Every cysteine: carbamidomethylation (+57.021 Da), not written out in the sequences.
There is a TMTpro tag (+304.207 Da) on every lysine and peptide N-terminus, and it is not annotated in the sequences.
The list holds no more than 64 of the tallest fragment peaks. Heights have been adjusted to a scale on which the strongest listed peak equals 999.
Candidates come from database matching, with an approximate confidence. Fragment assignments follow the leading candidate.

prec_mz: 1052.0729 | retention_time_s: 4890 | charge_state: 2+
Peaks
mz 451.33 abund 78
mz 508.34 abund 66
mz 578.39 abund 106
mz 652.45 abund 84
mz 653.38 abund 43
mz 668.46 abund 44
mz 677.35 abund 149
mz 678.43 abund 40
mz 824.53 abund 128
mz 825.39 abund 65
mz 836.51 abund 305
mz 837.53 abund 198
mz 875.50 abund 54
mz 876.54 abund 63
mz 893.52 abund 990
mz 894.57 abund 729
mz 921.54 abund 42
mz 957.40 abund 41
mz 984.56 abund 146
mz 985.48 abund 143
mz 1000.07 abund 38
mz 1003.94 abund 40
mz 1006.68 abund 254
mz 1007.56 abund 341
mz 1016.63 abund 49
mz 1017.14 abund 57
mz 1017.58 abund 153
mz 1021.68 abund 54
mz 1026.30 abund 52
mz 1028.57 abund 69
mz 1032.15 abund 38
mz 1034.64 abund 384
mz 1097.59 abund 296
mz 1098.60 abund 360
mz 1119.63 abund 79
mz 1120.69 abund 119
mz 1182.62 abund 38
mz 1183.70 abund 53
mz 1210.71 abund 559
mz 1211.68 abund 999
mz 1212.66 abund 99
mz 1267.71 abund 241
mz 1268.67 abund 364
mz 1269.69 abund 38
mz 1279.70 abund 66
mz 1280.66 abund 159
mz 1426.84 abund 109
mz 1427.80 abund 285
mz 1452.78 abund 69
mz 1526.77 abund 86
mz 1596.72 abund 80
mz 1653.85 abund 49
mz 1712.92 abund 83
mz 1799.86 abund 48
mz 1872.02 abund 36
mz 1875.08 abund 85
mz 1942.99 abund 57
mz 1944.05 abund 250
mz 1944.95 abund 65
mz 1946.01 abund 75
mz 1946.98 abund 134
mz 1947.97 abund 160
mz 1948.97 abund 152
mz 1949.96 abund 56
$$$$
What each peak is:
ion	m/z
y7	893.52
y7 iso1	894.57
b8	1210.71
y6	836.51
b7	1097.59
y8	1006.68
b9	1267.71
y6 iso1	837.53
b4	677.35
b6	984.56
b5	824.53
y11	1426.84
b3	578.39
y4	652.45
y9	1119.63
y1	451.33
y2	508.34
y10	1279.70
b5 iso1	825.39
y7-NH3	876.54
y7-H2O	875.50
y4 iso1	653.38
b4 iso1	678.43
a8	1182.62
Top hit: SGEVFCLIGPSGSGK
Reliability: high
Molecular formula: C80[13C]14H153N19[15N]4O28S; Theoretical neutral mass: 2102.1327 Da; Precursor mass error: -0.7 ppm; Explained intensity: 47%; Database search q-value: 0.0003

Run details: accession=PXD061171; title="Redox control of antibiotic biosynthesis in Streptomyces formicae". The specimen is from Streptomyces formicae. Sample conditions: material: whole-cell biomass; medium: SFM agar; time: 5 days growth. Proteins were cut into peptides with trypsin. Spectra from Orbitrap Eclipse, fragmentation method CID. Low-resolution MS/MS; allow 0.5 m/z on fragment masses.